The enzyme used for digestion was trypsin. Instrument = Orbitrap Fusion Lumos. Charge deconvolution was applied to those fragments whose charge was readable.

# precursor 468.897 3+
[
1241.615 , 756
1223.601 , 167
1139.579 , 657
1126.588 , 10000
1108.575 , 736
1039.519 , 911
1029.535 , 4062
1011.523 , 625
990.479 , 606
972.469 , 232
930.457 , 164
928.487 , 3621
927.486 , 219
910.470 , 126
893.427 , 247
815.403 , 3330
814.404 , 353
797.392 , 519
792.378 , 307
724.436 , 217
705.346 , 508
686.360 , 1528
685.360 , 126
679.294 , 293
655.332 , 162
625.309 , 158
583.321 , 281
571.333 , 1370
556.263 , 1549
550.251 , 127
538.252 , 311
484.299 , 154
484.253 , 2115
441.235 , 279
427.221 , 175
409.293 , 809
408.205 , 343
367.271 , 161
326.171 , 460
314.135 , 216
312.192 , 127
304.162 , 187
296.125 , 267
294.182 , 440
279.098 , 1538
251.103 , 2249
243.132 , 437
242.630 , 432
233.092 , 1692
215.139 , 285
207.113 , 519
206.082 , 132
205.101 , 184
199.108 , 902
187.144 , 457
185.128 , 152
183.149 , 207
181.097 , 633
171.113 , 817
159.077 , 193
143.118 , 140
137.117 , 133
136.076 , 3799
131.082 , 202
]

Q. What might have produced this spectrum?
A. {"YDPTIEDSYR[+10.0083]K[+8.0142]": "99%"}

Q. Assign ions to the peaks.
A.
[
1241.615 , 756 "y10"
1223.601 , 167 "y10-H2O"
1139.579 , 657 "unknown"
1126.588 , 10000 "y9"
1108.575 , 736 "y9-H2O"
1039.519 , 911 "unknown"
1029.535 , 4062 "y8"
1011.523 , 625 "y8-H2O"
990.479 , 606 "unknown"
972.469 , 232 "unknown"
930.457 , 164 "unknown"
928.487 , 3621 "y7"
927.486 , 219 "unknown"
910.470 , 126 "y7-H2O"
893.427 , 247 "unknown"
815.403 , 3330 "y6"
814.404 , 353 "unknown"
797.392 , 519 "y6-H2O"
792.378 , 307 "unknown"
724.436 , 217 "unknown"
705.346 , 508 "unknown"
686.360 , 1528 "y5"
685.360 , 126 "unknown"
679.294 , 293 "unknown"
655.332 , 162 "unknown"
625.309 , 158 "unknown"
583.321 , 281 "unknown"
571.333 , 1370 "y4"
556.263 , 1549 "int PTIED"
550.251 , 127 "unknown"
538.252 , 311 "unknown"
484.299 , 154 "y3"
484.253 , 2115 "unknown"
441.235 , 279 "int PTIE"
427.221 , 175 "int DPTI"
409.293 , 809 "unknown"
408.205 , 343 "y6²⁺"
367.271 , 161 "unknown"
326.171 , 460 "unknown"
314.135 , 216 "int DPT"
312.192 , 127 "int PTI"
304.162 , 187 "unknown"
296.125 , 267 "int DPT-H2O"
294.182 , 440 "int PTI-H2O"
279.098 , 1538 "b2"
251.103 , 2249 "a2"
243.132 , 437 "unknown"
242.630 , 432 "unknown"
233.092 , 1692 "unknown"
215.139 , 285 "int TI"
207.113 , 519 "unknown"
206.082 , 132 "unknown"
205.101 , 184 "unknown"
199.108 , 902 "int PT"
187.144 , 457 "int TI-CO"
185.128 , 152 "unknown"
183.149 , 207 "unknown"
181.097 , 633 "int PT-H2O"
171.113 , 817 "int PT-CO"
159.077 , 193 "unknown"
143.118 , 140 "unknown"
137.117 , 133 "y1-H2O"
136.076 , 3799 "immonium Y"
131.082 , 202 "unknown"
]

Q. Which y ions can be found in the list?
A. y3, y4, y5, y6, y7, y8, y9 and y10.